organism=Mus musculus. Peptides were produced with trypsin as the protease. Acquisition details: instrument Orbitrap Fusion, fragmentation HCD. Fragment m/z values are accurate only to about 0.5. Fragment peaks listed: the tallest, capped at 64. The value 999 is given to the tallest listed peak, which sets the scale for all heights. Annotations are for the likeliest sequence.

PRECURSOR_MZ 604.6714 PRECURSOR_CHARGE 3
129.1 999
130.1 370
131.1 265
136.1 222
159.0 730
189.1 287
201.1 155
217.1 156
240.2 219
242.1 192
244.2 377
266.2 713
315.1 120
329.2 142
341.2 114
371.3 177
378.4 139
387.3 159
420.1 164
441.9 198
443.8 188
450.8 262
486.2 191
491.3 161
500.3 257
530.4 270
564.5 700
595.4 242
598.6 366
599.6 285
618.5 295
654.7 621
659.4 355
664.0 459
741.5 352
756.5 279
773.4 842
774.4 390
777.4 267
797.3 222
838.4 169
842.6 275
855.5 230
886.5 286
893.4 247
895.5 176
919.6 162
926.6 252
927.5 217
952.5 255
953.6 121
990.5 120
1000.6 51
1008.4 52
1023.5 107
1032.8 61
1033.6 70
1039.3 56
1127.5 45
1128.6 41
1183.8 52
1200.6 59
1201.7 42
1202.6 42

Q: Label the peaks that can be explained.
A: y4 530.4 | y5 +E 659.4 | y6 +N 773.4 | y6++ 387.3 | y7 +I 886.5 | y7++ 443.8 | y10 +ENA 1200.6 | y14++ 842.6 | b6 741.5 | b6++ 371.3 | b7 +N 855.5 | b8 +A 926.6 | y1-H2O 129.1 | y6-NH3 756.5 | y10-NH3 1183.8 | b5-NH3 595.4 | b7-NH3 838.4 | b2 or y2-H2O 242.1 | prec-H2O+++ 598.6 | y6 isotope 774.4 | y10 isotope 1201.7

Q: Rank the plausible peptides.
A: KLQEIENAINENRIK
Certainty: 0.99

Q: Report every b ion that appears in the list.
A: b6, b7 and b8.

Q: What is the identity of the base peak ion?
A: m/z 129.1, ion y1-H2O, the last residue (K), charge 1+ after loss of water.